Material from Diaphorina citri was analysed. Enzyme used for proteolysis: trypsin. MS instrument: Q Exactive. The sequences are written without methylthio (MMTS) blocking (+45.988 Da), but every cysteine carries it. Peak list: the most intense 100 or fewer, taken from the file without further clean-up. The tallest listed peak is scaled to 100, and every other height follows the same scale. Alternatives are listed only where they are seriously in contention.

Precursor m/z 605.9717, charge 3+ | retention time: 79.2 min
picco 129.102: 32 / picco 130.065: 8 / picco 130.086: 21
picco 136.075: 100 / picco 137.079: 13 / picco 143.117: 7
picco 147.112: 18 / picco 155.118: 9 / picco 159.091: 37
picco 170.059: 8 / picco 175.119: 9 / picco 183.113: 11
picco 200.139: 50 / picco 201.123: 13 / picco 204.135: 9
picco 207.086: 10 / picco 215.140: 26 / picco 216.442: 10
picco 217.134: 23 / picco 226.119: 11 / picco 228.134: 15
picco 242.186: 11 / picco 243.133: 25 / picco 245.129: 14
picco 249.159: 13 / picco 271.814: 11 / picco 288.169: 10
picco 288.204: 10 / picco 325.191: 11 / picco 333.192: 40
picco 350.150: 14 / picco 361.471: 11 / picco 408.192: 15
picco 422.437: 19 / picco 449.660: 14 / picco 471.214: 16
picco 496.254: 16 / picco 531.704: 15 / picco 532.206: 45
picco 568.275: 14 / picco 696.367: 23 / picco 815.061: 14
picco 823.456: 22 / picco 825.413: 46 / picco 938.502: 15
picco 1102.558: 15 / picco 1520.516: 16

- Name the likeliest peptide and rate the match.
  NIENPFYIELSYWK [99%]

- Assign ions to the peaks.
  y1 +K 147.112
y2 +W 333.192
y3 +Y 496.254
y5 +LS 696.367
y6 +E 825.413
y7 +I 938.502
b2 +NI 228.134
b4 +EN 471.214
b5 +P 568.275
y1-H2O 129.102
y1-NH3 130.086
a2 200.139
int LS-H2O 183.113
int LS 201.123
int IE-CO 215.140
int PF-CO 217.134
int IE 243.133
int PF 245.129
int YW 350.150
int PFY 408.192
imm. Y 136.075
imm. W 159.091
imm. Y M+1 137.079

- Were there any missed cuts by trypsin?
  Zero missed sites.

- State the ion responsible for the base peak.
  The ion imm. Y accounts for m/z 136.075: the immonium ion of tyrosine.